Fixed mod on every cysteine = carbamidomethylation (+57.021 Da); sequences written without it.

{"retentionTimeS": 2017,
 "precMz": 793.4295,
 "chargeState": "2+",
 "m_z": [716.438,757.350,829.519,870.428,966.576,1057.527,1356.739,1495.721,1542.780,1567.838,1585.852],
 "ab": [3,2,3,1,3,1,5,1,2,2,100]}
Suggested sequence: TQFGWHLVLITDR
ID confidence: highly likely
Theoretical neutral mass: 1584.8413 Da
Precursor error: +2.0 ppm
Explained intensity: 95%
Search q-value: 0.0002
Peak identities: 716.438 is y6, 757.350 is b6, 829.519 is y7, 870.428 is b7, 966.576 is y8, 1356.739 is y11, 1585.852 is precursor

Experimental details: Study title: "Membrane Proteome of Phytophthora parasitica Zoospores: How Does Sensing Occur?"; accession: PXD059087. Organism: Phytophthora nicotianae. Enzyme: trypsin. MS/MS acquired on timsTOF Pro.